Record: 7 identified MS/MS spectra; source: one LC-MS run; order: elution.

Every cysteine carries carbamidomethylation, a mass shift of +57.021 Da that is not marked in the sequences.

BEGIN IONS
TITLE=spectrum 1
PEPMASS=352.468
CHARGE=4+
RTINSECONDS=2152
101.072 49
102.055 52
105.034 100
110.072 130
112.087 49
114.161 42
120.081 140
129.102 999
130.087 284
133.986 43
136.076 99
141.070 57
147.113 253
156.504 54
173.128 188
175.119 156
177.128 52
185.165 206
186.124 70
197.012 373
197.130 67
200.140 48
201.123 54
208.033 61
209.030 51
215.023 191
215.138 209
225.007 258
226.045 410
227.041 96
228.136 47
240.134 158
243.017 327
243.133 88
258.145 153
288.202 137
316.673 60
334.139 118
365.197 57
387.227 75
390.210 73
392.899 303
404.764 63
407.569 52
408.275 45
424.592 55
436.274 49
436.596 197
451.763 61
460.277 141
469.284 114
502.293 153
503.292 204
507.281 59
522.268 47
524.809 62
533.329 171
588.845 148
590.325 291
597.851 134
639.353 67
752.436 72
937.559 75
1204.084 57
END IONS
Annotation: 147.113 = y1; 502.293 = y4; 639.353 = y5; 752.436 = y6; 937.559 = y8; 469.284 = y8(2+); 533.329 = y9(2+); 597.851 = y10(2+); 436.596 = y11(3+); 129.102 = y1-H2O; 130.087 = y1-NH3; 258.145 = y2-NH3; 524.809 = y9-NH3(2+); 588.845 = y10-H2O(2+); 185.165 = a2; 101.072 = imm. Q; 102.055 = imm. E; 110.072 = imm. H
Sequence: VIEKGKLHNLQK
Match probability: 99%
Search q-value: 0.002

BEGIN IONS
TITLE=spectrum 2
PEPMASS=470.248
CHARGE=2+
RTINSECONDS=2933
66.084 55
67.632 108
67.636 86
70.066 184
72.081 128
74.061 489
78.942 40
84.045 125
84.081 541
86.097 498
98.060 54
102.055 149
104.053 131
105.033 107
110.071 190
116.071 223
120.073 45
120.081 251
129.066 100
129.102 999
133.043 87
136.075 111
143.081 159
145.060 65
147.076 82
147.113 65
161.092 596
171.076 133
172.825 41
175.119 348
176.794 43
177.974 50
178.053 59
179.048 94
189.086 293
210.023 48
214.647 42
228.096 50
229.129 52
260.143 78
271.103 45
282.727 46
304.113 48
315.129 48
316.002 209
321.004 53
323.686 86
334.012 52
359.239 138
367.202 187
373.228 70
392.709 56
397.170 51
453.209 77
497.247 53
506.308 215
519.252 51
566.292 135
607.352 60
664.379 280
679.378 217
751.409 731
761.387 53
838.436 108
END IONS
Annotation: 175.119 = y1; 359.239 = y3; 506.308 = y4; 607.352 = y5; 664.379 = y6; 751.409 = y7; 838.436 = y8; 189.086 = b2; 229.129 = y2-NH3; 323.686 = y6-H2O(2+); 367.202 = y7-H2O(2+); 171.076 = b2-H2O; 315.129 = b4-H2O; 74.061 = a1; 161.092 = a2; 145.060 = internal SG; 86.097 = imm. L/I; 120.081 = imm. F
Sequence: TSSGTFLAR
Match probability: 99%
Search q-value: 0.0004

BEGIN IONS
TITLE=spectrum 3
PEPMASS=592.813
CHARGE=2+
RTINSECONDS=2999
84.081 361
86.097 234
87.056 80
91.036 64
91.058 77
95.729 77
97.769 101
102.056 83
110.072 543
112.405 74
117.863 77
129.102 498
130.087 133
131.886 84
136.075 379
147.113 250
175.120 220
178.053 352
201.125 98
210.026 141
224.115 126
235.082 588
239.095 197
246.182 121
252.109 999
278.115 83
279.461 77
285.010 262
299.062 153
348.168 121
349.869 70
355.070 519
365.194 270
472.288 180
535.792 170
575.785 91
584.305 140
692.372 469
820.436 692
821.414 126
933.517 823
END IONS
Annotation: 175.120 = y1; 472.288 = y4; 692.372 = y6; 820.436 = y7; 933.517 = y8; 535.792 = y9(2+); 252.109 = b2; 365.194 = b3; 235.082 = b2-NH3; 348.168 = b3-NH3; 87.056 = a1; 224.115 = a2; 584.305 = prec-NH3(2+); 201.125 = internal SI; 86.097 = imm. L/I; 110.072 = imm. H; 136.075 = imm. Y
Sequence: NHIQGYPSIR
Match probability: 99%
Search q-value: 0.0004

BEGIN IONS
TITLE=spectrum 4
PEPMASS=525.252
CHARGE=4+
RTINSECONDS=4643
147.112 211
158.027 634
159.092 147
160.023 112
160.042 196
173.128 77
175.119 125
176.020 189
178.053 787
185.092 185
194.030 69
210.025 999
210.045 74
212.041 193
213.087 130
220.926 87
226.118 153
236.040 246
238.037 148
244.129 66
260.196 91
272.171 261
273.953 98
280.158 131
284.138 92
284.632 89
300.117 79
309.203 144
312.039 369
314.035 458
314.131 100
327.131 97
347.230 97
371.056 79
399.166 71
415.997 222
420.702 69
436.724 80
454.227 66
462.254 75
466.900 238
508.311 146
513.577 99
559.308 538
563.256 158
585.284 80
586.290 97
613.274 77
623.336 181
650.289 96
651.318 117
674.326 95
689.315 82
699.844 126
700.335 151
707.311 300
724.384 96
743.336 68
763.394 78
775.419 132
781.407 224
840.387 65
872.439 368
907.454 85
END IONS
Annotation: 147.112 = y1; 260.196 = y2; 347.230 = y3; 462.254 = y4; 559.308 = y5; 280.158 = y5(2+); 674.326 = y6; 872.439 = y8; 436.724 = y8(2+); 651.318 = y11(2+); 699.844 = y12(2+); 466.900 = y12(3+); 213.087 = b2; 327.131 = b3; 284.632 = b5-H2O(2+); 185.092 = a2; 300.117 = internal PDS; 314.131 = internal PTD; 399.166 = internal PWD; 585.284 = internal PNMKN; 159.092 = imm. W
Sequence: DPNMKNPWDKPTDPDSIK
Match probability: 99%
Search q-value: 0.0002

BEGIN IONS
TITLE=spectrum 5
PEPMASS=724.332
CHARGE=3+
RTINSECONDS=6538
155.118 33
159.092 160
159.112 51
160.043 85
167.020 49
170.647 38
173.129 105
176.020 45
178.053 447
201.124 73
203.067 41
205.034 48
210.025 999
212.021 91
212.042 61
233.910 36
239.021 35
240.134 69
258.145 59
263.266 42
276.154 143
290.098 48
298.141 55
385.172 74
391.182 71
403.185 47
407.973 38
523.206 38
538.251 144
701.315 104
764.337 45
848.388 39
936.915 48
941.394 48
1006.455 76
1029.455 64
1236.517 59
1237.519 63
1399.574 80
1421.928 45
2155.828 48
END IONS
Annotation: 276.154 = y2; 391.182 = y3; 538.251 = y4; 701.315 = y5; 848.388 = y6; 1006.455 = y8; 1236.517 = y10; 1399.574 = y11; 764.337 = y12(2+); 1029.455 = y17(2+); 201.124 = b2; 403.185 = b4; 258.145 = y2-H2O; 298.141 = b3-H2O; 385.172 = b4-H2O; 173.129 = a2; 290.098 = internal SDS; 1237.519 = y10 13C
Sequence: LSDSIQKYDDGTFYFDEK
Match probability: 99%
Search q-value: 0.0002

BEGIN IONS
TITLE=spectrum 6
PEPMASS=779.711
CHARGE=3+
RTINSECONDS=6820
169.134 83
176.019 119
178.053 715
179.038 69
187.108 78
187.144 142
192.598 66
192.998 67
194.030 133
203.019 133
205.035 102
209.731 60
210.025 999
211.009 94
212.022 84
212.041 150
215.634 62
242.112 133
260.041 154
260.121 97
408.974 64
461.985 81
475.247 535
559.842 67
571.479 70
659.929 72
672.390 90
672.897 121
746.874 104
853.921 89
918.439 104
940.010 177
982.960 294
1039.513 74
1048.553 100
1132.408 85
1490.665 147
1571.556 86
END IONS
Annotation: 475.247 = y5; 746.874 = y15(2+); 853.921 = y17(2+); 918.439 = y18(2+); 982.960 = y19(2+); 1039.513 = y20(2+); 260.121 = b3; 242.112 = b3-H2O
Sequence: SATIEEDVASISGRPFSDPGSSK
Match probability: 90%
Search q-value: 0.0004

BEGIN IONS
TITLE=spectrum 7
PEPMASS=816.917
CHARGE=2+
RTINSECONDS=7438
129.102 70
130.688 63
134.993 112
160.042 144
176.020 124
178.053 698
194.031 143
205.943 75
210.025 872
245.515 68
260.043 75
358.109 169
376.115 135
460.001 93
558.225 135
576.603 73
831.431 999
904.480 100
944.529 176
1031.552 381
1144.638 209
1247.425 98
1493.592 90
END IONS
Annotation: 831.431 = y8; 944.529 = y9; 1031.552 = y10; 1144.638 = y11; 376.115 = b3; 358.109 = b3-H2O
Sequence: EMDLLSIPSNTGSLR
Match probability: 90%
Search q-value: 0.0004

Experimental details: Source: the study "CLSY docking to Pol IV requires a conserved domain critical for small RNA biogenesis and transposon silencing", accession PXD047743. Species sampled: Arabidopsis thaliana. Immunoprecipitation and mass spectrometry of Pol IV complexes from Arabidopsis flowers. NRPD1-3xFLAG variants (wild type, CYC to AAA, YPMF to AAAA) were expressed in nrpd1-3 mutants to test association with CLSY proteins. Non-transgenic wild type controls were used for CLSY IPs. The sample: material: flowers, immunoprecipitated. The protein sample was treated with trypsin for digestion. The experiment used Q Exactive as its mass spectrometer.